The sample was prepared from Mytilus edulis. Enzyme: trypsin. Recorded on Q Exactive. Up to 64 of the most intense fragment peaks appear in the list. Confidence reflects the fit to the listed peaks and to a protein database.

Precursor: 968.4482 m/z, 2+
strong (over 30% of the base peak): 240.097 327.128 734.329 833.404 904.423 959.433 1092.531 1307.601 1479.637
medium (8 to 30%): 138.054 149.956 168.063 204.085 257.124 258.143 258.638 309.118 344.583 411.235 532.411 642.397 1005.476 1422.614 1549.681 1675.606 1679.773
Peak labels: 734.33 -> y6, 833.40 -> y7, 904.42 -> y8, 1005.48 -> y9, 1092.53 -> y10, 1307.60 -> y13, 1422.61 -> y14, 1479.64 -> y15, 1679.77 -> y17, 257.12 -> b2, 258.14 -> y2-NH3, 240.10 -> b2-NH3, 327.13 -> b3-NH3, 959.43 -> p-H2O^2
Rank 1: QQSLGDGGTSTAVSNEEQK [0.99]
PTMs: none
Calculated monoisotopic mass: 1934.8817 Da
Intensity explained: 74%
Protein: Protein furry C-terminal domain-containing protein (MEDL_37559, A0A8S3T608)
Location: 330-348
Protein's organism: Mytilus edulis